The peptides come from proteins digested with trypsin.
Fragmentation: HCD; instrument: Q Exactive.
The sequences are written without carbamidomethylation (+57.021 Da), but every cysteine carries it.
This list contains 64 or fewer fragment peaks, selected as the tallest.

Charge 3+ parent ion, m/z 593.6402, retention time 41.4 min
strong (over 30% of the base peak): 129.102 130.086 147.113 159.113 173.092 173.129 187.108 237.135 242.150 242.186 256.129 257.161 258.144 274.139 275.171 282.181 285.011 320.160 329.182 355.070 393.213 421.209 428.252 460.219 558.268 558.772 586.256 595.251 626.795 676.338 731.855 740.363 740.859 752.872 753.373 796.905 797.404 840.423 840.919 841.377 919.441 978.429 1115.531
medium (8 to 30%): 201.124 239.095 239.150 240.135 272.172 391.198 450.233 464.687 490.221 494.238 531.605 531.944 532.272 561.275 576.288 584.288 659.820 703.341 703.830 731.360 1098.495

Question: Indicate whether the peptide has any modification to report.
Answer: None to report.

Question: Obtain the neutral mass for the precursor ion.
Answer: 1777.899 Da; that is (m/z − 1.00728) times 3.

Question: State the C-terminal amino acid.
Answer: Lysine, written K.

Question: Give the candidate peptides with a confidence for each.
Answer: VSLQVHPDRVEEDQK (0.99)

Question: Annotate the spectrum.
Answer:
129.10,y1-H2O
130.09,y1-NH3
147.11,y1
159.11,a2
187.11,b2
257.16,y2-H2O
258.14,y2-NH3
275.17,y2
282.18,b3-H2O
329.18,internal-SLQ
428.25,b4
531.61,y13+++
531.94,y13+++ iso1
558.27,y9++
558.77,y9++ iso1
626.80,y10++
676.34,y11++
731.36,y12-H2O++
731.86,y12-NH3++
740.36,y12++
740.86,y12++ iso1
752.87,b13++
753.37,b13++ iso1
796.91,y13++
797.40,y13++ iso1
840.42,y14++
840.92,y14++ iso1
1098.50,y9-NH3
1115.53,y9